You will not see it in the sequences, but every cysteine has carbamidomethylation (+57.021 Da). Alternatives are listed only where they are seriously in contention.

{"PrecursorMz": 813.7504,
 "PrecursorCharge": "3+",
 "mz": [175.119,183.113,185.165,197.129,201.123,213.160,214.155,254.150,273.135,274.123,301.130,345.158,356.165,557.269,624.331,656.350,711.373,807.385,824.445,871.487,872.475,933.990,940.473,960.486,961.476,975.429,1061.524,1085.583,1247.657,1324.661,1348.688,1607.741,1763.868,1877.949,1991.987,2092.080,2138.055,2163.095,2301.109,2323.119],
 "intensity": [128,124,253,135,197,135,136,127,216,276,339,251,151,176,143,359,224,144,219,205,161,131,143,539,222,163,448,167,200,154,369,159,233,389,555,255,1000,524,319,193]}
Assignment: QLMEAPANHVTPTVFANTIEQK [0.60]
Assignments: y_18-H2O(2+) (960.486), y_12 (1348.688), y_11 (1247.657), b_9-NH3 (975.429), b_3-NH3 (356.165), y_11(2+) (624.331), a_2 (214.155), y_17(2+) (933.990)

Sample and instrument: In terms of species, the sample is from Danio rerio. Sample conditions: material: regenerating mandible tissue. The proteins were cleaved with trypsin. Source instrument: Q Exactive HF. Fragment m/z values are singly charged equivalents where a charge could be assigned, and as recorded otherwise.